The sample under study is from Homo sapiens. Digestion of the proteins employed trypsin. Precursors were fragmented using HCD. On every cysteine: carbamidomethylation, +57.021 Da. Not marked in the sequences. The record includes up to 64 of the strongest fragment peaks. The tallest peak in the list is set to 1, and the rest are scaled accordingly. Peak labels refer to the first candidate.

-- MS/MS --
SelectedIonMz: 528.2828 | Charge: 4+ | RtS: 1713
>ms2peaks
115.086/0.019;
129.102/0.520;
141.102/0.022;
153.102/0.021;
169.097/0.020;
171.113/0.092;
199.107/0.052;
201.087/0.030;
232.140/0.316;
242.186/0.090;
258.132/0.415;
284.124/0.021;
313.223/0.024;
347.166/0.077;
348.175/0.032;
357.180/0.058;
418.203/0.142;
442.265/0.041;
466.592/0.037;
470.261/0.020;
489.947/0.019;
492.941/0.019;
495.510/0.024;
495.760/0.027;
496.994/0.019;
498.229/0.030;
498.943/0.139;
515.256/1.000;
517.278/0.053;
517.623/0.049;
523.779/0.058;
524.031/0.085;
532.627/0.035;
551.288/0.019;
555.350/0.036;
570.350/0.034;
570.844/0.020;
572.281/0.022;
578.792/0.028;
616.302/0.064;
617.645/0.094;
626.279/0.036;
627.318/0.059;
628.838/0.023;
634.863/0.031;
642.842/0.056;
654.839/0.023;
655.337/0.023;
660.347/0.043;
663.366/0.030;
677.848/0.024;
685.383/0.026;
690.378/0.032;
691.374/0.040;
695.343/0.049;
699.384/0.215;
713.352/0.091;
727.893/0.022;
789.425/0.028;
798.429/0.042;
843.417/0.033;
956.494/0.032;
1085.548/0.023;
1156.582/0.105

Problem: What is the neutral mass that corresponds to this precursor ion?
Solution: It is 2109.102 Da, since (m/z − 1.00728) × 4 gives that value.

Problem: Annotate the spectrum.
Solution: y2 232.140, y3 347.166, y4 418.203, y5 515.256, y5²⁺ 258.132, y6 616.302, y7 713.352, y7²⁺ 357.180, b2 242.186, b3 313.223, b4 442.265, b5 555.350, b12²⁺ 634.863, b13²⁺ 699.384, b13³⁺ 466.592, b14³⁺ 498.943, b15²⁺ 798.429, b15³⁺ 532.627, y5-NH3 498.229, y7-H2O 695.343, y7-H2O²⁺ 348.175, b13-H2O²⁺ 690.378, b15-H2O²⁺ 789.425, precursor-H2O⁴⁺ 523.779, precursor-NH3⁴⁺ 524.031, int PA-CO 141.102, int PA 169.097, int PT-CO 171.113, int PT 199.107, int AE 201.087, int PAD 284.124

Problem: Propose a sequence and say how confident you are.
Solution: IKAEIKAAKADEEPTPADGR
P(correct): 0.98

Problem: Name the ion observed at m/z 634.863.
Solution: m/z 634.863: b12²⁺, the first 12 residues (IKAEIKAAKADE), charge 2+.

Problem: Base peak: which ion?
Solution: The ion at m/z 515.256 is y5, corresponding to the last 5 residues (PADGR), charge 1+.